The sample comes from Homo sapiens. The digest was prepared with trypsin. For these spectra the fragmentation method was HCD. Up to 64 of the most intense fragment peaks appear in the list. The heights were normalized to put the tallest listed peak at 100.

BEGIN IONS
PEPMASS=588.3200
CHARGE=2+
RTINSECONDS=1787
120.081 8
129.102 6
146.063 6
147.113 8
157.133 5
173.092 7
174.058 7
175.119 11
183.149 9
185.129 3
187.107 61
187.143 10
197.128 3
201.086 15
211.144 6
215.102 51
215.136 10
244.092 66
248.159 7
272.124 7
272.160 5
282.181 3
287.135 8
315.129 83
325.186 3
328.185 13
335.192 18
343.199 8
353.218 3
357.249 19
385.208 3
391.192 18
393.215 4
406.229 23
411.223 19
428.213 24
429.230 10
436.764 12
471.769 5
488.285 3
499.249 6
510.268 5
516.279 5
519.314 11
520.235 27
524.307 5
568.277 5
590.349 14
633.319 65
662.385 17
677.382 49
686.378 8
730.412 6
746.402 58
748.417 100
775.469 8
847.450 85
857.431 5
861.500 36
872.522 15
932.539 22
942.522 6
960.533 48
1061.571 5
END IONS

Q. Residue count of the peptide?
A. 12 amino acid residues.

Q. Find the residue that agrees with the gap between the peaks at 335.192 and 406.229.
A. The two peaks differ by 71.037; this matches alanine (A), residue mass 71.037.

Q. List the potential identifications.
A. (carb)-AEALASAIASTK
Confidence: 99%
Alternative assignments: none

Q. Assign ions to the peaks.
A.
ion	m/z
y1	147.113
y2	248.159
y3	335.192
y4	406.229
y5	519.314
y6	590.349
y7	677.382
y8	748.417
y9	861.500
y10	932.539
b2	244.092
b3	315.129
b4	428.213
b5	499.249
y1-H2O	129.102
y8-H2O	730.412
b6-H2O	568.277
a3	287.135
internal AL-CO	157.133
internal EA-CO	173.092
internal AL	185.129
internal EA	201.086
internal LAS	272.160
internal ALAS	343.199
internal EALA	385.208